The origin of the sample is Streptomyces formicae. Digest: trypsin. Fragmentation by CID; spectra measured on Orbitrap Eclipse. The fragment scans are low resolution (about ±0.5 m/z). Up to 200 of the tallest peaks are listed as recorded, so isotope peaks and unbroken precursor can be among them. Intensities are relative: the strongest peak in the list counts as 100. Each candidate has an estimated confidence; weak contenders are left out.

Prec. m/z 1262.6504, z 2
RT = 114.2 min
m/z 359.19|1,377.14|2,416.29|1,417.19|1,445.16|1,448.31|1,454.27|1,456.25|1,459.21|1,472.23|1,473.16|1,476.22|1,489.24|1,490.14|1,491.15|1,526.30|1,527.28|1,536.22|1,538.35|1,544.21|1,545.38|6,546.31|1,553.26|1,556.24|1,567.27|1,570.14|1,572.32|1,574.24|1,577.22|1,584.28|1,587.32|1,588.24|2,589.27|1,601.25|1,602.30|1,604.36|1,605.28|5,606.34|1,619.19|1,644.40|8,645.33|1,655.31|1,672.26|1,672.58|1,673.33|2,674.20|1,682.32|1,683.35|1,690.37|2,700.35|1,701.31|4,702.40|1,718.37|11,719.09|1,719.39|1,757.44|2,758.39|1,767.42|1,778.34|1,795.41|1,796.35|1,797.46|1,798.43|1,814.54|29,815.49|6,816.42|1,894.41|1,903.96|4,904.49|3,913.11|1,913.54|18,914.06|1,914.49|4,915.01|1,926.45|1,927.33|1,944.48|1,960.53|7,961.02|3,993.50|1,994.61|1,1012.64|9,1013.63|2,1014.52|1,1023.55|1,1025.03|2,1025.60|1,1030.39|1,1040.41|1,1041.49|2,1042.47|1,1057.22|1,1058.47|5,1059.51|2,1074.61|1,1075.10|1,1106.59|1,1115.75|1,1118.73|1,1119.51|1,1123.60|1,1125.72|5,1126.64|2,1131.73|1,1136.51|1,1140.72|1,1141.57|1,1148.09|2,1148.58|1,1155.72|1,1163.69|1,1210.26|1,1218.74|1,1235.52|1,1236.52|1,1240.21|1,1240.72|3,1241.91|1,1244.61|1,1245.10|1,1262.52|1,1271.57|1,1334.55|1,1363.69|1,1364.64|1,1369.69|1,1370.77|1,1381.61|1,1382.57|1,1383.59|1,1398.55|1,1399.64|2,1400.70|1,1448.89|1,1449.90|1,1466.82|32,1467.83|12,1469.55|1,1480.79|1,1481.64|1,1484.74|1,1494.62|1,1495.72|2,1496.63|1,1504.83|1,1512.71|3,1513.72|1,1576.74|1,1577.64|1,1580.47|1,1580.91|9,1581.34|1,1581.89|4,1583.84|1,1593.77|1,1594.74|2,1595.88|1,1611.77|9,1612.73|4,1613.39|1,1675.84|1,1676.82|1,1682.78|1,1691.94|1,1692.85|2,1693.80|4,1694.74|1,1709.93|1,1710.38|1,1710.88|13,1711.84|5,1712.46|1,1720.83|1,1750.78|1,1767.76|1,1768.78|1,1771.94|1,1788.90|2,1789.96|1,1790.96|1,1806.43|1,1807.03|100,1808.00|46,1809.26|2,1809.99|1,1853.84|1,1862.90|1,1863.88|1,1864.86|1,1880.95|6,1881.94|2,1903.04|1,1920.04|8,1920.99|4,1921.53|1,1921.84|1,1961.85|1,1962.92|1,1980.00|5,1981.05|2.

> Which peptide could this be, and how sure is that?
* NDFVELPENPEDLVVGLVEQLR, 99%

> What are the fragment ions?
545.38: y4; 546.31: y4 M+1; 605.28: b5; 606.34: b5 M+1; 644.40: y5; 645.33: y5 M+1; 701.31: b6-NH3; 702.40: b6-NH3 M+1; 718.37: b6; 757.44: y6; 758.39: y6 M+1; 814.54: y7; 903.96: y16++; 913.54: y8; 960.53: y17++; 1012.64: y9; 1013.63: y9 M+1; 1041.49: b9-NH3; 1042.47: b9-NH3 M+1; 1058.47: b9; 1059.51: b9 M+1; 1125.72: y10; 1126.64: y10 M+1; 1240.72: y11; 1241.91: y11 M+1; 1466.82: y13; 1467.83: y13 M+1; 1495.72: b13-NH3; 1496.63: b13-NH3 M+1; 1512.71: b13; 1513.72: b13 M+1; 1580.91: y14; 1594.74: b14-NH3; 1595.88: b14-NH3 M+1; 1611.77: b14; 1612.73: b14 M+1; 1693.80: b15-NH3; 1694.74: b15-NH3 M+1; 1710.88: b15; 1711.84: b15 M+1; 1807.03: y16; 1808.00: y16 M+1; 1880.95: b17; 1881.94: b17 M+1; 1920.04: y17; 1920.99: y17 M+1; 1980.00: b18; 1981.05: b18 M+1

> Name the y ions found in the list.
y4, y5, y6, y7, y8, y9, y10, y11, y13, y14, y16 and y17.